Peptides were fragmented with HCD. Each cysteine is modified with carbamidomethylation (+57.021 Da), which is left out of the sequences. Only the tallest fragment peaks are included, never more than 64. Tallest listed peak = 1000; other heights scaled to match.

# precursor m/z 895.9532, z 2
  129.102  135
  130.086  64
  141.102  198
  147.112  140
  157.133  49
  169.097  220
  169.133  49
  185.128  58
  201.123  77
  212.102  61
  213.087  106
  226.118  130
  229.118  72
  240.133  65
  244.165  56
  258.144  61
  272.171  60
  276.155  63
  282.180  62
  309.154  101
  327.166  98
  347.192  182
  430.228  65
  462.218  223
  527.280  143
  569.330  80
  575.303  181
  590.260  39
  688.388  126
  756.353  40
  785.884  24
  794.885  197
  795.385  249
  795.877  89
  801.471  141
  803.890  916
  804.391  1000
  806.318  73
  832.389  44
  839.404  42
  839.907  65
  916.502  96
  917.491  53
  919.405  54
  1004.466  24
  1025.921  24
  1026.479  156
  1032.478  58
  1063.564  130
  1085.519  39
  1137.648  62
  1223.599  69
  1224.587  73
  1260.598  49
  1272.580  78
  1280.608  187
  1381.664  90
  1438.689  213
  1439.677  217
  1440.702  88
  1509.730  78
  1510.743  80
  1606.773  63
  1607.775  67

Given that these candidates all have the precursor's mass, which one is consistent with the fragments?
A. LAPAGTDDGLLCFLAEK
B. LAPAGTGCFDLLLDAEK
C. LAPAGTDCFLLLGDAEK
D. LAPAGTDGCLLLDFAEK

Option B: LAPAGTGCFDLLLDAEK. Matched b and y ions per candidate: 12 for A, 19 for B, 13 for C and 12 for D.

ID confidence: 99%
Interpreted peaks: {"129.102": "y1-H2O", "130.086": "y1-NH3", "141.102": "internal-AP-CO", "147.112": "y1", "157.133": "a2", "169.097": "internal-AP", "185.128": "b2", "201.123": "internal-DL-CO", "226.118": "internal-PAG", "229.118": "internal-DL", "240.133": "internal-APA", "258.144": "y2-H2O", "276.155": "y2", "282.180": "b3", "327.166": "internal-PAGT", "347.192": "y3", "462.218": "y4", "575.303": "y5", "688.388": "y6", "794.885": "y15-H2O++", "795.385": "y15-NH3++", "801.471": "y7", "803.890": "y15++", "804.391": "y15++ isotope", "839.404": "y16++", "839.907": "y16++ isotope", "916.502": "y8", "1063.564": "y9", "1223.599": "y10", "1280.608": "y11", "1381.664": "y12", "1438.689": "y13", "1509.730": "y14", "1510.743": "y14 isotope", "1606.773": "y15", "1607.775": "y15 isotope"}